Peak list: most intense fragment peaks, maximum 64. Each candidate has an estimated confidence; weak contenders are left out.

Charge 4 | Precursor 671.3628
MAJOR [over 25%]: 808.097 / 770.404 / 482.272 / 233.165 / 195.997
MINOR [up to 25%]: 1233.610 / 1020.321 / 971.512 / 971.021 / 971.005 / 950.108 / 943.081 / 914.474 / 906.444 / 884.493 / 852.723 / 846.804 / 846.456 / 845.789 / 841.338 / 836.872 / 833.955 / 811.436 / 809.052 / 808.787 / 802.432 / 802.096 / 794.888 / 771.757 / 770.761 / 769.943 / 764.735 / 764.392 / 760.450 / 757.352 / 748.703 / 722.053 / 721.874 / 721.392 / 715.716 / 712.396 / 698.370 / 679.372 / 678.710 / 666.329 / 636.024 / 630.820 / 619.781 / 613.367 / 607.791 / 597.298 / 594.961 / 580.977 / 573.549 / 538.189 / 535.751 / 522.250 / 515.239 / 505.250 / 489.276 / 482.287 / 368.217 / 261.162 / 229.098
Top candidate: FIIFEEHTQSPIFLGKVVDPTHK (90%)
Theoretical neutral mass: 2681.4217 Da
Explained intensity: 36%
Cleavages seen: 7 of 22
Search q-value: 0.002
Organism: Mus musculus
Neutral mass: 2681.422 Da
Stretches of unproven order: E5-I12, F13-V18, P20-K23
Peak labels:
- 233.165: a2
- 261.162: b2
- 482.272: y4
- 597.298: y5
- 607.791: b10-H2O^2
- 721.392: y19^3
- 721.874: b12^2
- 760.450: y14-H2O^2
- 770.404: y20^3
- 808.097: y21^3
- 845.789: y22^3

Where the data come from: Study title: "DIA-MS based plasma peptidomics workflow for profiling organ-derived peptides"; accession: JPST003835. Biological source: Mus musculus. The sample: material: plasma; extract: endogenous peptide extract. The peptides were measured without protease digestion. The instrument in this experiment was timsTOF HT.